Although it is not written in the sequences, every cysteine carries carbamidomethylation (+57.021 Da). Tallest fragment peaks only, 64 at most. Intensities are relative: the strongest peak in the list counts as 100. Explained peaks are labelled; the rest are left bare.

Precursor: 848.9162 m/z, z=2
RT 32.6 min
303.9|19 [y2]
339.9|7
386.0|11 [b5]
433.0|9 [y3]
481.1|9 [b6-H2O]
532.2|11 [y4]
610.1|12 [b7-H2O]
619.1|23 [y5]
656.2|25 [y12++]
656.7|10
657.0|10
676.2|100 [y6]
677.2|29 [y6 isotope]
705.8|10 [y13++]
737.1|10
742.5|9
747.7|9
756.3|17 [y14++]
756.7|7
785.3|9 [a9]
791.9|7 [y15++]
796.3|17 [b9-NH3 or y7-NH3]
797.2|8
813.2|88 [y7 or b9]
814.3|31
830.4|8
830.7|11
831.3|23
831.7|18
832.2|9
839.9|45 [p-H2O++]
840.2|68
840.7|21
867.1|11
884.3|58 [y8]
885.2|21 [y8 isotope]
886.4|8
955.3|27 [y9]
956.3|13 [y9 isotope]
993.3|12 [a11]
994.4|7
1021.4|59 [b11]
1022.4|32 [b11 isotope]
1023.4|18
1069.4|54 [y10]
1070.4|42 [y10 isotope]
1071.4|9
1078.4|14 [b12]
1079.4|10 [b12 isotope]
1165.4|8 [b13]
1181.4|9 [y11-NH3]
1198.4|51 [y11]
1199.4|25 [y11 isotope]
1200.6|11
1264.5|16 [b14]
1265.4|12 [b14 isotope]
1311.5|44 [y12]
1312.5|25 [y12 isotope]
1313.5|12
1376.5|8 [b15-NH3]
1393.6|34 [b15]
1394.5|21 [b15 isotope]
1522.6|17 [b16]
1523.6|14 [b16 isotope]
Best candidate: GGATVLENAAHGSVEER
Estimated probability: 0.99
Competing matches: none
Modifications: none
Monoisotopic mass: 1695.8176 Da
Mass error: +0.1 ppm
Cleavages seen: 14 of 16
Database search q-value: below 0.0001
Observed mass: 1695.818 Da

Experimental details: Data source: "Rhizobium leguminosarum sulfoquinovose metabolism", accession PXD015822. Taxon: Rhizobium cf. leguminosarum. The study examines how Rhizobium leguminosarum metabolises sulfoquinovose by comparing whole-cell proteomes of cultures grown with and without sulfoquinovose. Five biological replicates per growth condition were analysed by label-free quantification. Sample conditions: material: whole cell lysate; treatment: sulfoquinovose. The enzyme used for digestion was trypsin. The fragmentation method was CID, and the measurements were made on LTQ Orbitrap Elite. Fragments were measured at unit resolution, so match them within 0.5 m/z.